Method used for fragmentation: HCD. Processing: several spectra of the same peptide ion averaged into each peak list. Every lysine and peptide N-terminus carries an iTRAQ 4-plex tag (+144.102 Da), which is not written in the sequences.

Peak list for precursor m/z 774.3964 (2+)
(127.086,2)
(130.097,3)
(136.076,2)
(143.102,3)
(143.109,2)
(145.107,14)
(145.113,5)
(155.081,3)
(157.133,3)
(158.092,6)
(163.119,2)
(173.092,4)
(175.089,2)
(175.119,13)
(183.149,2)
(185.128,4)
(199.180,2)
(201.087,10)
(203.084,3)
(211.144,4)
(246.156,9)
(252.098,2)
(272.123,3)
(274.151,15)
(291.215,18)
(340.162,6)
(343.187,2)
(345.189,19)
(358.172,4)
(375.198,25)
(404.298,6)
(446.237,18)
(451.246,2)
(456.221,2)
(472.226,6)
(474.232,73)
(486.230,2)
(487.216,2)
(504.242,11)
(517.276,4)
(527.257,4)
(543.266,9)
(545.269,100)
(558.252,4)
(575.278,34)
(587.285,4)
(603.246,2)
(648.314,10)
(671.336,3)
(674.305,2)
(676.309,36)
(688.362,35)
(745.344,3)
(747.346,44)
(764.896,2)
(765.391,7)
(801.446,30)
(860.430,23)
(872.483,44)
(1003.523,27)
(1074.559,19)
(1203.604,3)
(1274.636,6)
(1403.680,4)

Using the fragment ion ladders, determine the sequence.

The neutral mass calculated from the precursor m/z 774.3964 and charge 2+ is 1546.778 Da.

y series (read from the C-terminus; start 19.018, water plus a proton):
y1 175.119: +156.101 = R
y3 375.198: +200.079 = possibly A + E, or C + P (order not shown)
y4 504.242: +129.044 = E
y5 575.278: +71.036 = A
y6 688.362: +113.084 = L/I
y7 801.446: +113.084 = L/I
y8 872.483: +71.037 = A
y9 1003.523: +131.040 = M
y10 1074.559: +71.036 = A
y11 1203.604: +129.045 = E
y12 1274.636: +71.032 = A
MH+ minus the last y ion: 273.15 = E with the terminal +144.10

b ladder as read from the N-terminus, with a proton (1.007) as the base:
b1 274.151: +273.144 = E with the terminal +144.10
b2 345.189: +71.038 = A
b3 474.232: +129.043 = E
b4 545.269: +71.037 = A
b5 676.309: +131.040 = M
b6 747.346: +71.037 = A
b7 860.430: +113.084 = L/I

Sequence with mass gaps: EAEAMALLAE{200.079}R. Mass does not tell L from I, so L stands for either.

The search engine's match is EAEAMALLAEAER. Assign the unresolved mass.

AE weighs 200.080, for the gap of 200.079.
Calculated mass 1546.778 Da; observed 1546.778 Da.

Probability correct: 0.99
Assignments: 175.119 -> y1 | 375.198 -> y3 | 504.242 -> y4 | 575.278 -> y5 | 688.362 -> y6 | 801.446 -> y7 | 872.483 -> y8 | 1003.523 -> y9 | 1074.559 -> y10 | 1203.604 -> y11 | 1274.636 -> y12 | 274.151 -> b1 | 345.189 -> b2 | 474.232 -> b3 | 545.269 -> b4 | 676.309 -> b5 | 747.346 -> b6 | 860.430 -> b7 | 158.092 -> y1-NH3 | 358.172 -> y3-NH3 | 486.230 -> y4-H2O | 487.216 -> y4-NH3 | 558.252 -> y5-NH3 | 671.336 -> y6-NH3 | 456.221 -> b3-H2O | 527.257 -> b4-H2O | 246.156 -> a1 | 446.237 -> a3 | 517.276 -> a4 | 648.314 -> a5 | 765.391 -> precursor-H2O²⁺ | 157.133 -> internal-AL-CO | 173.092 -> internal-AE-CO | 175.089 -> internal-AM-CO | 185.128 -> internal-AL | 201.087 -> internal-AE | 203.084 -> internal-AM | 272.123 -> internal-AEA | 145.107 -> whole tag